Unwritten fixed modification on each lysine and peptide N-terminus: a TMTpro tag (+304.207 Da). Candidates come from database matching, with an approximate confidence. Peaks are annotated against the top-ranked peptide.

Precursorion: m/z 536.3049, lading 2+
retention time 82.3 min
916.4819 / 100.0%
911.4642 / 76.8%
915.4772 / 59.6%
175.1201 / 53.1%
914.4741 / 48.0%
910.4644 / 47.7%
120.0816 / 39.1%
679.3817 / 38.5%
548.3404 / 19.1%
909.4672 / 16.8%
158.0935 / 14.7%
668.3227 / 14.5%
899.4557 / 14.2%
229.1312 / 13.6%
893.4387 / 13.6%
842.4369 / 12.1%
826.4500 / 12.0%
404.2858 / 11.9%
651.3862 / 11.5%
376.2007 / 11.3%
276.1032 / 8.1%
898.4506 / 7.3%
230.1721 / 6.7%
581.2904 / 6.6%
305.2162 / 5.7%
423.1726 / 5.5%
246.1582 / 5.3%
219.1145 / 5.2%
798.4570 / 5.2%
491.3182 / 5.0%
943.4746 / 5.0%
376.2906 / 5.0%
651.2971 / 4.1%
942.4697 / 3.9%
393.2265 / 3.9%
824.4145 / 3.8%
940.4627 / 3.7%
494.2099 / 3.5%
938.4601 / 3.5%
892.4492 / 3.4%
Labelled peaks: 175.1201: y1 | 120.0816: imm F | 679.3817: b4 | 548.3404: b3 | 158.0935: y1-NH3 | 668.3227: y6 | 229.1312: y2-NH3 | 826.4500: b5 | 404.2858: b1 | 651.3862: a4 | 376.2007: y3-NH3 | 276.1032: int SGM | 581.2904: y5 | 305.2162: cleaved tag | 423.1726: int SGMF | 246.1582: y2 | 798.4570: a5 | 491.3182: b2 | 376.2906: a1 | 651.2971: y6-NH3 | 393.2265: y3
Best match: VSGMFAR
P(correct): 99%
Close rivals: -
Modifications: only the fixed ones | Monoisotopic mass: 1070.5867 Da | Explained intensity: 40% | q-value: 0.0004 | From protein: Vesicular inhibitory amino acid transporter (Slc32a1, O35633) | Observed mass: 1070.595 Da

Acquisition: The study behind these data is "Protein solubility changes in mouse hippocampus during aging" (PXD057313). Taxon: Mus musculus. Experimental condition: run type: fraction series; material: hippocampus; fraction: 7. Protease for the digest: trypsin. The mass spectrometer used was Orbitrap Exploris 480, with HCD as the fragmentation method.